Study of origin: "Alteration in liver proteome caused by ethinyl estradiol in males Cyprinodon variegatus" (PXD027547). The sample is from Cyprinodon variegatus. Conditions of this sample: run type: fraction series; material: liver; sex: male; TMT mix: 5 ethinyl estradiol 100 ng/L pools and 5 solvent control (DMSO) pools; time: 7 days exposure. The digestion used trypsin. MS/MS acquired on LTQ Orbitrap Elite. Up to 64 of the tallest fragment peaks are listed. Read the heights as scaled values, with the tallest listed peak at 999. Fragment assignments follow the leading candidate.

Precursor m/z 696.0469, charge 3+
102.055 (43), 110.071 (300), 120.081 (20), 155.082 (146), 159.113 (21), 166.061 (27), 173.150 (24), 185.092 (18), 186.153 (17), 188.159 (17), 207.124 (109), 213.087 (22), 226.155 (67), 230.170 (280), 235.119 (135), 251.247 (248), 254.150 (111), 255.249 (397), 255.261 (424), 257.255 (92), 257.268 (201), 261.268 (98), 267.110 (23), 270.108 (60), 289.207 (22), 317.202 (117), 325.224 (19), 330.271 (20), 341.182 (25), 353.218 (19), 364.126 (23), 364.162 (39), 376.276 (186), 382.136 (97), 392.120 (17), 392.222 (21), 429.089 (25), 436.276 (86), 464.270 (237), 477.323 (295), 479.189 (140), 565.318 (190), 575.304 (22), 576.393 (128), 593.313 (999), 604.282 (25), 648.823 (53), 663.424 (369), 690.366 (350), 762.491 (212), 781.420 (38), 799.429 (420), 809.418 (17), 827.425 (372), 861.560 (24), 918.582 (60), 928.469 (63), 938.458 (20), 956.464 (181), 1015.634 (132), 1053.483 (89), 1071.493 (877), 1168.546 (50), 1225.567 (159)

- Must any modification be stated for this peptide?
  Yes. Modification entry: a TMT 6/10/11-plex tag on the N-terminus and a TMT 6/10/11-plex tag on K15.

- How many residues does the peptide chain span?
  Number of residues: 15.

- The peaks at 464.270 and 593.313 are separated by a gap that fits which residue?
  The residue mass of glutamate (E) is 129.043, which matches the gap of 129.043.

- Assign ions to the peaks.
  376.276: y(1) | 477.323: y(2) | 576.393: y(3) | 663.424: y(4) | 762.491: y(5) | 861.560: y(6) | 918.582: y(7) | 1015.634: y(8) | 317.202: b(1) | 464.270: b(2) | 593.313: b(3) | 690.366: b(4) | 827.425: b(5) | 956.464: b(6) | 1071.493: b(7) | 1168.546: b(8) | 1225.567: b(9) | 575.304: b(3)-H2O | 809.418: b(5)-H2O | 938.458: b(6)-H2O | 1053.483: b(7)-H2O | 604.282: b(9)-H2O++ | 289.207: a(1) | 436.276: a(2) | 565.318: a(3) | 799.429: a(5) | 928.469: a(6) | 155.082: int. PG | 185.092: int. DP-CO | 207.124: int. PH-CO | 213.087: int. DP | 235.119: int. PH | 254.150: int. PGV | 267.110: int. HE | 270.108: int. DPG | 353.218: int. PGVV | 364.126: int. HED-H2O | 364.162: int. EPH | 382.136: int. HED | 479.189: int. PHED | 102.055: E immonium | 110.071: H immonium | 120.081: F immonium | 230.170: tag ion

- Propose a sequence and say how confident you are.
  [TMT6plex]-SFEPHEDPGVVSVTK[TMT6plex], probability 99%

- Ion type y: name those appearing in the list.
  y1, y2, y3, y4, y5, y6, y7 and y8.

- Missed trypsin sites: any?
  There are none.